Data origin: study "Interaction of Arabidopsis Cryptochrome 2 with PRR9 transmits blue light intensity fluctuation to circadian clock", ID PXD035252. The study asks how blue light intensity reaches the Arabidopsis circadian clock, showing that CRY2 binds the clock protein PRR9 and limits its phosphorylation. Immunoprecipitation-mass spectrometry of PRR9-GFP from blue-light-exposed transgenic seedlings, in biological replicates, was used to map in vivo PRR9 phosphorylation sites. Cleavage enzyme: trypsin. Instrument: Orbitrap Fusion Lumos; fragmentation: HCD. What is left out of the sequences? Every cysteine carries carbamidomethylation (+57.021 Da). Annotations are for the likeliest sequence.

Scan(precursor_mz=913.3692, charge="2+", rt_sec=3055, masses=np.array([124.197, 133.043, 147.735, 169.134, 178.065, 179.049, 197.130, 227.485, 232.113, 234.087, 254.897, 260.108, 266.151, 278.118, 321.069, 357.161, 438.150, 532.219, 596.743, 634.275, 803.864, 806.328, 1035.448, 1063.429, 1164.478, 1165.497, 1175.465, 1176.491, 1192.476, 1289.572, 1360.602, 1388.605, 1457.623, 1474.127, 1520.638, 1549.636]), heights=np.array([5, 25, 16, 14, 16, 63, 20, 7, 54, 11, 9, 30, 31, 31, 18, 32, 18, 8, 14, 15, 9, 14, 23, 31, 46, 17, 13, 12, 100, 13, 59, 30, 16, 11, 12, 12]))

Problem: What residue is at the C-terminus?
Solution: Cysteine (C).

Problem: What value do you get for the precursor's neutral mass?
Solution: Computed: 1824.724 Da. Method: (m/z − 1.00728) × 2.

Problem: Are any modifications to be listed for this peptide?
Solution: Negative.

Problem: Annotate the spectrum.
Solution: 179.049 y(1) +C; 278.118 y(2) +V; 438.150 y(3) +C; 634.275 y(5) +PV; 321.069 b(2) +CC; 806.328 b(6); 1063.429 b(8) +QE; 532.219 b(8) 2+; 1192.476 b(9) +E; 596.743 b(9) 2+; 1388.605 b(11) +PV; 260.108 y(2)-H2O; 1175.465 b(9)-NH3; 133.043 a(1); 1164.478 a(9); 1360.602 a(11); 169.134 int. PV-CO; 197.130 int. PV; 357.161 int. PVC

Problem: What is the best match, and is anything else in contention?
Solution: CCSELRQEEPVCVC (99%)

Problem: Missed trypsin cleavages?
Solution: 1; cleavage was missed after R6.